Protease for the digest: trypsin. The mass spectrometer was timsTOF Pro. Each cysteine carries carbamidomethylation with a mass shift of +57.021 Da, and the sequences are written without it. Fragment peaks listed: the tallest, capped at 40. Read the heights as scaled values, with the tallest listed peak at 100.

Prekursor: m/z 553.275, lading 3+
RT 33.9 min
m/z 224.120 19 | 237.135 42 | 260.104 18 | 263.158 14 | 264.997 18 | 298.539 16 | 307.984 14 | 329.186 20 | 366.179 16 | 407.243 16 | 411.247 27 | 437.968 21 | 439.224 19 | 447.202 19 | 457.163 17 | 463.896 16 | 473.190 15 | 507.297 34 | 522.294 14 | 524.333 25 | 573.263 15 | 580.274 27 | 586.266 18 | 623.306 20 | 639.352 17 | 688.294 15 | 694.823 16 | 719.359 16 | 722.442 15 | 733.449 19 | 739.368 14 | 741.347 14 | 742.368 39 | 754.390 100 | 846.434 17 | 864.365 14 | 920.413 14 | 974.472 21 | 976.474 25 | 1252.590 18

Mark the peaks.
| m/z | ion |
|---|---|
| 411.247 | y3 |
| 524.333 | y4 |
| 639.352 | y5 |
| 754.390 | y6 |
| 974.472 | y8 |
| 694.823 | y11²⁺ |
| 407.243 | b4 |
| 366.179 | internal-DLH |

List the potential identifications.
AVVHNYGYDDLHVR
Confidence: very strong, 99%

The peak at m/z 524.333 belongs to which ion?
The signal at m/z 524.333 is annotated y4: the last 4 residues (LHVR), charge 1+.